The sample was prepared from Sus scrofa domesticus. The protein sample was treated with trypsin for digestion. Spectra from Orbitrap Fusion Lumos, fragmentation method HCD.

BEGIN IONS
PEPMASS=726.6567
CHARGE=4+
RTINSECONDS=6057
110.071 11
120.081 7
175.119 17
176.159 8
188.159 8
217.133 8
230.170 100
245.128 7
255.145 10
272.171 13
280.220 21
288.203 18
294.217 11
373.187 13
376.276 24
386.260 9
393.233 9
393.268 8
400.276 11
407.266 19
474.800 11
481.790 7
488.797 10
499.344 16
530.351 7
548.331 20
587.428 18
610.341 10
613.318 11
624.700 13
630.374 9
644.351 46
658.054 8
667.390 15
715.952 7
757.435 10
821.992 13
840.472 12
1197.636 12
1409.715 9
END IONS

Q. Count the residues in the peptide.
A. 18 residues long.

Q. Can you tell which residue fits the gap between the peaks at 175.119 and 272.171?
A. A gap of 97.052 fits proline (P), residue mass 97.053.

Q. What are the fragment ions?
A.
- 175.119: y1 +R
- 272.171: y2 +P
- 644.351: y5 +PFQ
- 757.435: y6 +I
- 587.428: b1 +(+229.16)-K(+229.16)
- 294.217: b1^2
- 407.266: b3^2 +PE
- 488.797: b4^2 +Y
- 715.952: b6^2 +PK(+229.16)
- 821.992: b8^2 +PD
- 548.331: b8^3
- 624.700: b10^3 +TQ
- 667.390: b11^3 +Q
- 255.145: y2-NH3
- 840.472: y7-CH4SO
- 1197.636: y10-CH4SO
- 1409.715: y12-CH4SO
- 373.187: internal PFQ
- 120.081: imm(F)
- 230.170: intact tag

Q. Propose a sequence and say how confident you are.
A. (+229.16)-K(+229.16)PEYPK(+229.16)PDTQQM(+15.99)IPFQPR, probability 99%

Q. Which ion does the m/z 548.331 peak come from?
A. The ion b8^3 gives the peak at m/z 548.331; it corresponds to the first 8 residues (KPEYPKPD), charge 3+.